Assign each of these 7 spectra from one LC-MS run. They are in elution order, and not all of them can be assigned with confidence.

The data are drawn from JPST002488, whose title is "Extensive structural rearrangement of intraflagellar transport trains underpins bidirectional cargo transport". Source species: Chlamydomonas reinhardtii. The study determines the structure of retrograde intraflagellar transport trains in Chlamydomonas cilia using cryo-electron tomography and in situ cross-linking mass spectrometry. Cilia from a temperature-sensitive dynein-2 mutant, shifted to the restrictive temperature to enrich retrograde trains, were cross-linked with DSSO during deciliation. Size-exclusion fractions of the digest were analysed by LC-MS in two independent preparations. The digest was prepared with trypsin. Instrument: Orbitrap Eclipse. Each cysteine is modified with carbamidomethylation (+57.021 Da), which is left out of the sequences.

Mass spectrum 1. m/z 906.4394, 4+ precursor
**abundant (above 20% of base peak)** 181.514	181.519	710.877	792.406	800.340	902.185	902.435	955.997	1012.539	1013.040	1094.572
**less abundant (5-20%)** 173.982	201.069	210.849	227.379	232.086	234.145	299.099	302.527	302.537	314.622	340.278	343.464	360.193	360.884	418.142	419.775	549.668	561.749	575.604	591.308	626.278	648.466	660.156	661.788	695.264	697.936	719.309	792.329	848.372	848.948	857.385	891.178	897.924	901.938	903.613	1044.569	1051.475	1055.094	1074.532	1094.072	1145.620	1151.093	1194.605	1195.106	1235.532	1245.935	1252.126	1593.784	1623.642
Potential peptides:
1. MNGDKPYVTDNSNYIVDLYFQTPIKDSQAASK - 90%
Calculated monoisotopic mass: 3621.7297 Da | Intensity explained: 60% | Bond coverage: 13 of 31
Peak assignments: y2 = 234.15, internal PYV = 360.19, b4 = 418.14, y6 = 591.31, b12 2+ = 661.79, y13 2+ = 710.88, y14 2+ = 792.41, b14 2+ = 800.34, b15-NH3 2+ = 848.37, y15 2+ = 848.95, parent-H2O 4+ = 901.94, parent-NH3 4+ = 902.19, parent-NH3 4+ 13C = 902.44, y17 2+ = 956.00, y18 2+ = 1012.54, y18 2+ 13C = 1013.04, y10 = 1044.57, y19 2+ = 1094.07, y19 2+ 13C = 1094.57, y11 = 1145.62, y20 2+ = 1151.09, y21 2+ = 1194.61, y21 2+ 13C = 1195.11, b11 = 1235.53

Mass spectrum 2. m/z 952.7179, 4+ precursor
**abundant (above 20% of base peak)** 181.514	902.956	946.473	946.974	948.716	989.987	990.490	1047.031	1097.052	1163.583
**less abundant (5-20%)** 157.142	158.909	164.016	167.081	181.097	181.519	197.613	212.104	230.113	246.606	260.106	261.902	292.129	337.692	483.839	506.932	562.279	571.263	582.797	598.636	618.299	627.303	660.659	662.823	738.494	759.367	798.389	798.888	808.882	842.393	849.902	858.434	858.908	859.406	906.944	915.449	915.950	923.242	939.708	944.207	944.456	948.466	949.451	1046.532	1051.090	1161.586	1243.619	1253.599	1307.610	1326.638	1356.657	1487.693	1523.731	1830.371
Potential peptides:
1. QMPIHYGSPELAYQTISSPLATQMPHAVGTAYGYK - 90%
Calculated monoisotopic mass: 3806.8437 Da | Intensity explained: 60% | Bond coverage: 13 of 34
Peak assignments: internal GTA-H2O = 212.10, internal GTA = 230.11, b2 = 260.11, internal AYG = 292.13, b11-H2O 2+ = 618.30, b11 2+ = 627.30, b12 2+ = 662.82, y7 = 759.37, b15-H2O 2+ = 849.90, y8 = 858.43, b15 2+ = 858.91, b15 2+ 13C = 859.41, y17 2+ = 902.96, b16 2+ = 915.45, b16 2+ 13C = 915.95, y18 2+ = 946.47, y18 2+ 13C = 946.97, parent-NH3 4+ = 948.47, parent-NH3 4+ 13C = 948.72, y19 2+ = 989.99, y19 2+ 13C = 990.49, y20 2+ = 1046.53, y20 2+ 13C = 1047.03, y21 2+ = 1097.05, y11 = 1163.58, b11 = 1253.60, b12-NH3 = 1307.61, b13 = 1487.69, y14 = 1523.73

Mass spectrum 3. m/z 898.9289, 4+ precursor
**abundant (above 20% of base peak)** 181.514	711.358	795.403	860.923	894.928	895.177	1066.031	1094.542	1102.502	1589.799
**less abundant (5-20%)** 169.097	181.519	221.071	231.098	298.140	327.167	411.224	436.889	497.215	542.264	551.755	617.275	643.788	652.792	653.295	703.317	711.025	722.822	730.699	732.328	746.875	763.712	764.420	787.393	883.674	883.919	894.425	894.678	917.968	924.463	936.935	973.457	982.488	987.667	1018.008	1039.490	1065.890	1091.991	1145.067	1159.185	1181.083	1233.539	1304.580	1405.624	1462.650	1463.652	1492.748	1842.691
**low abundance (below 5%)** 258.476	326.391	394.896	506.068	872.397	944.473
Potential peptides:
1. TEELSRDAAEMATGPAELMPPDLKDCIFEVTR - 90%
Calculated monoisotopic mass: 3591.6895 Da | Intensity explained: 75% | Bond coverage: 12 of 31
Peak assignments: internal PA = 169.10, b2 = 231.10, internal PAE = 298.14, internal ATGP = 327.17, internal PAEL = 411.22, internal PAELM = 542.26, b10 2+ = 551.76, b11 2+ = 617.28, b12-H2O 2+ = 643.79, b12 2+ = 652.79, b12 2+ 13C = 653.30, b13 2+ = 703.32, y18 3+ = 711.03, y18 3+ 13C = 711.36, b14-H2O 2+ = 722.82, y12 2+ = 746.88, y20 3+ = 763.71, y21 3+ = 787.39, y13 2+ = 795.40, y14 2+ = 860.92, parent-H2O 4+ = 894.43, parent-NH3 4+ = 894.68, parent-NH3 4+ 13C = 894.93, parent-NH3 4+ 13C2 = 895.18, y7 = 924.46, b18 2+ = 936.94, b9 = 973.46, y8 = 1039.49, y18 2+ = 1066.03, y19 2+ = 1094.54, b10 = 1102.50, y20 2+ = 1145.07, b11 = 1233.54, b12 = 1304.58, b13 = 1405.62, b14 = 1462.65, b14 13C = 1463.65, y12 = 1492.75, y13 = 1589.80

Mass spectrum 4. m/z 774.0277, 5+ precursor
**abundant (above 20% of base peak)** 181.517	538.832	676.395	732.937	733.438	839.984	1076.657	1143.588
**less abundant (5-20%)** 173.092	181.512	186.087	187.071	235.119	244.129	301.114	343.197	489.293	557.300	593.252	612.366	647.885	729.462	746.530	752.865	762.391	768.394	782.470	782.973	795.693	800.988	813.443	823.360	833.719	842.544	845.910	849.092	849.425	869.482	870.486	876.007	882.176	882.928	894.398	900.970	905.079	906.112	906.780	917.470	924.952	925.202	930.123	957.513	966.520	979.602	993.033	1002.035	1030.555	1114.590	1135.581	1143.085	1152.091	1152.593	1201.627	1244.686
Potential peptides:
1. TADGLKPAYLTLSLTGTDLANADVLGAFPHLQTLVLR - 90%
Calculated monoisotopic mass: 3865.0989 Da | Intensity explained: 67% | Bond coverage: 16 of 36
Peak assignments: b2 = 173.09, internal AN = 186.09, internal AD = 187.07, internal PH = 235.12, internal NAD = 301.11, internal LQT = 343.20, y9 2+ = 538.83, b11-H2O 2+ = 557.30, y10 2+ = 612.37, y11 2+ = 647.89, y12 2+ = 676.40, y6 = 729.46, y13 2+ = 732.94, y13 2+ 13C = 733.44, y14 2+ = 782.47, y14 2+ 13C = 782.97, y15 2+ = 839.98, y7 = 842.54, b18-H2O 2+ = 900.97, b9 = 917.47, b19-H2O 2+ = 957.51, b19 2+ = 966.52, y8 = 979.60, b20-H2O 2+ = 993.03, b20 2+ = 1002.04, b10 = 1030.56, y9 = 1076.66, b23-H2O 2+ = 1143.09, b23-NH3 2+ = 1143.59, b23 2+ = 1152.09, b24 2+ = 1201.63, b12 = 1244.69

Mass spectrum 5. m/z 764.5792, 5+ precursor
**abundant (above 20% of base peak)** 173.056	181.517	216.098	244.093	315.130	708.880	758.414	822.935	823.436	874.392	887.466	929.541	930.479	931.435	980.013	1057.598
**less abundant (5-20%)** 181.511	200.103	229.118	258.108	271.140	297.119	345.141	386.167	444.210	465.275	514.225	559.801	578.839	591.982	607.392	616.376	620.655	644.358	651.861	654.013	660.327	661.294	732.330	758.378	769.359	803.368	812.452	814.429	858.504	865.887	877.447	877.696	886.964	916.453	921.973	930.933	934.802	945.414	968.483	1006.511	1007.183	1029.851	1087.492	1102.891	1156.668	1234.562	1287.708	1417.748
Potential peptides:
1. DGAAAQFAALTDEEKNDLVSQEVEMVQAEIEAIRK - 99%
Calculated monoisotopic mass: 3817.8680 Da | Intensity explained: 76% | Bond coverage: 23 of 34
Peak assignments: b2 = 173.06, internal AQ = 200.10, a3 = 216.10, internal DL = 229.12, b3 = 244.09, internal QE = 258.11, internal AAQ = 271.14, b4-H2O = 297.12, b4 = 315.13, internal SQE = 345.14, b5 = 386.17, internal VSQE = 444.21, y8 2+ = 465.28, b6 = 514.23, y10 2+ = 578.84, y5 = 616.38, y16 3+ = 620.66, y11 2+ = 644.36, b7 = 661.29, y12 2+ = 708.88, b8 = 732.33, y13 2+ = 758.41, b9 = 803.37, y14-NH3 2+ = 814.43, y14 2+ = 822.94, y14 2+ 13C = 823.44, y7 = 858.50, b17 2+ = 874.39, y15 2+ = 886.96, b10 = 916.45, y16-NH3 2+ = 921.97, y8 = 929.54, y16 2+ = 930.48, b18 2+ = 930.93, b18 2+ 13C = 931.44, y24 3+ = 934.80, y25 3+ = 968.48, y17 2+ = 980.01, y27 3+ = 1029.85, y9 = 1057.60, y10 = 1156.67, y11 = 1287.71

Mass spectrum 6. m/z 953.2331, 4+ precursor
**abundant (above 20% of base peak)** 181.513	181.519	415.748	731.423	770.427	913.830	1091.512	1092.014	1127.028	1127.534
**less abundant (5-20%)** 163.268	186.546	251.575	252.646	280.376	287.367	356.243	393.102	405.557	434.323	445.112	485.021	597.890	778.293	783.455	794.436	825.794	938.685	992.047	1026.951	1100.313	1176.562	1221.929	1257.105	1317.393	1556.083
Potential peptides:
1. HAALPAAVVLDIEGTVAPISYVADVMFPYAQQHCR - 60%
Peak assignments: b9 2+ = 415.75, b8 = 731.42, b16-H2O 2+ = 770.43, y18 2+ = 1091.51, y18 2+ 13C = 1092.01, y19 2+ = 1127.03, y19 2+ 13C = 1127.53, y20 2+ = 1176.56

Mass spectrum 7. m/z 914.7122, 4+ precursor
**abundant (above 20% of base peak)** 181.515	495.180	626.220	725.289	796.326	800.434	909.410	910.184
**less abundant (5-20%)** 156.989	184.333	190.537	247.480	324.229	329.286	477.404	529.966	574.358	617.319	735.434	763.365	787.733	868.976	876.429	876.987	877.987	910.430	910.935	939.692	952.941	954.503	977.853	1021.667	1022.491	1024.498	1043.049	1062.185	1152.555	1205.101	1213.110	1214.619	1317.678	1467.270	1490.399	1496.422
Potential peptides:
1. GKDMALAIIGSGLANLNIPDADGDTPLLLAVMCCR - 60%
Peak assignments: internal PLL = 324.23, y3 = 495.18, y4 = 626.22, y5 = 725.29, y6 = 796.33, b8 = 800.43, b18 2+ = 876.99, y7 = 909.41, y8 = 1022.49, b27 2+ = 1317.68